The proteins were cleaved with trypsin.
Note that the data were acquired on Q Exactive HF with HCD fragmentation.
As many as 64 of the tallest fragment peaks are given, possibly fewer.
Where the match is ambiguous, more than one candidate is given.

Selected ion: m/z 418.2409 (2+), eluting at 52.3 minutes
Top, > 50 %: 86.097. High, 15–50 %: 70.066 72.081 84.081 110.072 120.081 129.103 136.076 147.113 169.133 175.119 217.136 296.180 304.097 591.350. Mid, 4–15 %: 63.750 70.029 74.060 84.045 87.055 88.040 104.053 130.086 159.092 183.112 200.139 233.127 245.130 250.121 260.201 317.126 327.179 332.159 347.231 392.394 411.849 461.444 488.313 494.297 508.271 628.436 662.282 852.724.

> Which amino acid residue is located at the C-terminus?
Lysine, K.

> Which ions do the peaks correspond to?
147.113 y1, 260.201 y2, 347.231 y3, 494.297 y4, 591.350 y5, 296.180 y5++, 245.130 b2, 129.103 y1-H2O, 130.086 y1-NH3, 217.136 a2, 332.159 internal PFS, 70.066 imm(P), 84.081 imm(K-NH3), 86.097 imm(L/I), 104.053 imm(M), 120.081 imm(F)

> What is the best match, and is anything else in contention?
LMPFSLK
How sure: 0.98

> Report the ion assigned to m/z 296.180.
At m/z 296.180 the ion is y5++, which denotes the last 5 residues (PFSLK), charge 2+.

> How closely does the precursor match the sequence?
Since the calculated m/z is 418.2409, the error works out to -0.1 ppm.

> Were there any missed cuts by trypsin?
None.